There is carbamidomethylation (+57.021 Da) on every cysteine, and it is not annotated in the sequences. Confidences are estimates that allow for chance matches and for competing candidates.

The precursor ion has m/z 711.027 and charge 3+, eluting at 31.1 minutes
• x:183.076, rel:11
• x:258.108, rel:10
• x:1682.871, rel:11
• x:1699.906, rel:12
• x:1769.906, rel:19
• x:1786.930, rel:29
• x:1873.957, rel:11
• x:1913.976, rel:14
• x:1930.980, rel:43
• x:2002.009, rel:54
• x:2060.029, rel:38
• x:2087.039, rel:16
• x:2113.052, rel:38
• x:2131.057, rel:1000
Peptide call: [Acetyl]-SAGSSCSQTPSRAIPTRRVA
Estimated probability: 90%
Alternatives: none in contention
Modified residues: acetylation on the N-terminus
Formula: C85H147N31O31S
Calculated mass: 2130.0600 Da
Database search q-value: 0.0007
Measured neutral mass: 2130.059 Da
Ion assignments: 183.08: b2-18, 258.11: b3, 1682.87: y15-17, 1699.91: y15, 1769.91: y16-17, 1786.93: y16, 1873.96: y17, 1930.98: y18, 2002.01: y19, 2131.06: parent

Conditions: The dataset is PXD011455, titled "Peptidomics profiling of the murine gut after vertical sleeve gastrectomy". organism=Mus musculus. Sample details: extract: 80% acetonitrile supernatant, HLB solid phase extraction, reduced and alkylated peptides. These peptides were analyzed without prior protease digestion. Note that the instrument was Q Exactive.